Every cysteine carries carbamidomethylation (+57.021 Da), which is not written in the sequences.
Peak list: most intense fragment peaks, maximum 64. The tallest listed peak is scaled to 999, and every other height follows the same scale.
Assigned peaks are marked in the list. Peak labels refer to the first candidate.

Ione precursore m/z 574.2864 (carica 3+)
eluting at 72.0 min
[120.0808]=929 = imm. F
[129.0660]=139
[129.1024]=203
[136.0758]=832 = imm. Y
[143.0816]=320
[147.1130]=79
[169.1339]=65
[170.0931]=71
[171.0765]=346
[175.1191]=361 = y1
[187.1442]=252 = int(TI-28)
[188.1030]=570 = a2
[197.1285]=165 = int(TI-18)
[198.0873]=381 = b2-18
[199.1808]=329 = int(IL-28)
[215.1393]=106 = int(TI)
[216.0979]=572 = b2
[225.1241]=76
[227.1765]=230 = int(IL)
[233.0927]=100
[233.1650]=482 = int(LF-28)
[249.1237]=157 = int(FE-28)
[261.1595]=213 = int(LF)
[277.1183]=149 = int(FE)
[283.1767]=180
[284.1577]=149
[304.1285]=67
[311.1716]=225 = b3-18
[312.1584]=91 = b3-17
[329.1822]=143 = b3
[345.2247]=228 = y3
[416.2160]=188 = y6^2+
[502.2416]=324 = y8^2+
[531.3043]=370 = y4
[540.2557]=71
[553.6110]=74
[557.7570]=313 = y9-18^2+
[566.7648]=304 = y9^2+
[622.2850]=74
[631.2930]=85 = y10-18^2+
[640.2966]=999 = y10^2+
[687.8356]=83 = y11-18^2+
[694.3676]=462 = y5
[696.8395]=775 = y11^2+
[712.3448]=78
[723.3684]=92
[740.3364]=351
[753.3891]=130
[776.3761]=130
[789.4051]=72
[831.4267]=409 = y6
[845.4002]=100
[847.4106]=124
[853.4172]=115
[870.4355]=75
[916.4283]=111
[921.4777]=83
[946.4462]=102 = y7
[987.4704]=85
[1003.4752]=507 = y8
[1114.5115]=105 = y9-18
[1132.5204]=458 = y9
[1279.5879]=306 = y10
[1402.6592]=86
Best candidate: NTILFEGDHYWGIR (0.99)
Calculated mass: 1719.8369 Da
Intensity explained: 77%
Cleavages seen: 11 of 13
Protein's organism: Dicentrarchus labrax
Precursor neutral mass: 1719.837 Da

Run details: Biological source: Dicentrarchus labrax. Proteins were cut into peptides with trypsin. What were the spectra measured on? Orbitrap Exploris 480.